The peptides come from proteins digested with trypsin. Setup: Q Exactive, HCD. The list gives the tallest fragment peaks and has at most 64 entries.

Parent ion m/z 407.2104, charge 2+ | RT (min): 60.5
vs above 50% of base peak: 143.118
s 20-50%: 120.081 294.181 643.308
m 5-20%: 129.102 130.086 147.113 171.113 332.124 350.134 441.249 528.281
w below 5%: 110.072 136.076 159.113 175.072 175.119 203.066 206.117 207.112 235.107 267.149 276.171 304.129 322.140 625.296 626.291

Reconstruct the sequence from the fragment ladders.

The precursor sits at m/z 407.2104 with charge 2+, so the neutral mass is 812.406 Da.

We read the y series from the C-terminus, starting from water plus a proton (19.018):
y1 147.113: +128.095 = K
y2 294.181: +147.068 = F
y3 441.249: +147.068 = F
y4 528.281: +87.032 = S
y5 643.308: +115.027 = D
Last y ion to whole peptide (MH+): 170.11 = a gap that could be A + V, or G + L/I

The steps fix [170.11]DSFFK, where a mass stands for residues that they leave open.

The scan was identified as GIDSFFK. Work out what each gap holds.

The gap of 170.11 is GI, calculated 170.106.
Calculated mass 812.407 Da; observed 812.406 Da.

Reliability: 99%
Peak identities: 143.12 a2 | 120.08 F immonium | 643.31 y5 | 294.18 y2 | 332.12 internal-DSF-18 | 147.11 y1 | 129.10 y1-18 | 171.11 b2 | 528.28 y4 | 350.13 internal-DSF | 130.09 y1-17 | 441.25 y3 | 625.30 y5-18 | 203.07 internal-DS | 276.17 y2-18 | 235.11 internal-SF | 207.11 internal-SF-28 | 175.07 internal-DS-28